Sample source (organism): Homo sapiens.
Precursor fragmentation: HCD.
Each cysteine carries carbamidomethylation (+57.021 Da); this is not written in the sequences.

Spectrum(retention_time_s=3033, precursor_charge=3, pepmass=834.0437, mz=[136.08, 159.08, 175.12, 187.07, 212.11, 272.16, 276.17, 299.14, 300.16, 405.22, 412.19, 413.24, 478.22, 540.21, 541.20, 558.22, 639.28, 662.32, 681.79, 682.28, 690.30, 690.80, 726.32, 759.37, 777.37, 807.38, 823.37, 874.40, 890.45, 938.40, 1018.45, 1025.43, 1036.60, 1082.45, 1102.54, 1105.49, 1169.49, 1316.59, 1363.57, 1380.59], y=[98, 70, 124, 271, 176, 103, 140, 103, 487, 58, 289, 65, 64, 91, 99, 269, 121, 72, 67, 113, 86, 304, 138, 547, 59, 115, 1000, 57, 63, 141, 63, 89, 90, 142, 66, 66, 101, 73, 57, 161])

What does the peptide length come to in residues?
It has 23 residues.

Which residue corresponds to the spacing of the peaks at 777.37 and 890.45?
The peaks are 113.08 apart, matching leucine or isoleucine (L/I) with residue mass 113.08.

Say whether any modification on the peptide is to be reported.
Affirmative: oxidation on M20.

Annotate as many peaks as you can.
175.12: y1 +R, 276.17: y2 +T, 405.22: y3 +E, 639.28: y5 +SM(+15.99), 726.32: y6 +S, 823.37: y7 +P, 412.19: y7++, 938.40: y8 +D, 1025.43: y9 +S, 1082.45: y10 +G, 1169.49: y11 +S, 1380.59: y13 +PN, 690.80: y13++, 413.24: b4, 777.37: b7 +CFG, 890.45: b8 +L, 662.32: y6-CH4SO, 759.37: y7-CH4SO, 874.40: y8-CH4SO, 1018.45: y10-CH4SO, 1105.49: y11-CH4SO, 1316.59: y13-CH4SO, 1363.57: y13-NH3, 681.79: y13-H2O++, 682.28: y13-NH3++, 1102.54: b10-H2O, 212.11: internal-PN, 272.16: internal-GLT, 299.14: internal-PNS, 478.22: internal-LGCF, 558.22: internal-PNSGSD

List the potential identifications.
ELLGCFGLTEPNSGSDPSSM(+15.99)ETR 0.99

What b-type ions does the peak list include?
b4, b7 and b8.

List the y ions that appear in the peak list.
y1, y2, y3, y5, y6, y7, y8, y9, y10, y11 and y13.

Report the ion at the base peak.
The annotation at m/z 823.37 is y7, which stands for the last 7 residues (PSSMETR), charge 1+.

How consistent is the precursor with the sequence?
We calculate m/z 834.0371, so the error is +8.0 ppm.